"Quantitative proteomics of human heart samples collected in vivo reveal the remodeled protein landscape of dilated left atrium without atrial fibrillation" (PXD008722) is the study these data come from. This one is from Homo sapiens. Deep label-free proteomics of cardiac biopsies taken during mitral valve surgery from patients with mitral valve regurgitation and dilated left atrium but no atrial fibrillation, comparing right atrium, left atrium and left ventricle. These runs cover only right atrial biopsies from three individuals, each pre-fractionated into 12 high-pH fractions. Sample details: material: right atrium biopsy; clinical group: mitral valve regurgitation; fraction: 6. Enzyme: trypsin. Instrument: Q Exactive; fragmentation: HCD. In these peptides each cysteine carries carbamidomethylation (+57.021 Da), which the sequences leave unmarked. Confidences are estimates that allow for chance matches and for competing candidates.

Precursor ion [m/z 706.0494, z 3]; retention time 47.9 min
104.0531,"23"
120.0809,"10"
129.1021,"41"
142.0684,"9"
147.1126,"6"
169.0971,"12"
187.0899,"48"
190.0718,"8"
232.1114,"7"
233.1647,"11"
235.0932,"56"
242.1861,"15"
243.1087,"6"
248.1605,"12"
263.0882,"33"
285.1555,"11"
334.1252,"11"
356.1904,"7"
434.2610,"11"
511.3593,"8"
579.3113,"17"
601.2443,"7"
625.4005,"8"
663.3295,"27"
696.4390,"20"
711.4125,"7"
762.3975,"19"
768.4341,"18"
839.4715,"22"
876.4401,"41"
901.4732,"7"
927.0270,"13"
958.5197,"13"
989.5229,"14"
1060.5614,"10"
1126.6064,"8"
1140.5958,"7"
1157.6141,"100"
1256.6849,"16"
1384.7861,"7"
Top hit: MMANGILKVPAINVNDSVTK selected as M+1
ID confidence: strong, 90%
Chemical formula: C91H159N25O28S2
Explained intensity: 75%
Observed mass: 2115.126 Da (M+1 peak)
Peaks accounted for: 1157.6141 [y11+]; 235.0932 [a2+]; 876.4401 [y8+]; 129.1021 [y1-H2O+]; 263.0882 [b2+]; 663.3295 [y6+]; 104.0531 [Imm-M]; 762.3975 [y7+]; 579.3113 [y11++]; 1256.6849 [y12+]; 242.1861 [int(LK)]; 989.5229 [y9+]; 927.0270 [y18++]; 958.5197 [b9+]; 169.0971 [int(PA)]; 248.1605 [y2+]; 285.1555 [int(NGI)]; 334.1252 [b3+]; 434.2610 [y4+]; 1060.5614 [y10+]; 1126.6064 [b11+]; 1140.5958 [y11-NH3+]; 1384.7861 [y13+]; 356.1904 [int(ANGI)]; 601.2443 [b6-NH3+]; 243.1087 [int(ANG)]; 147.1126 [y1+]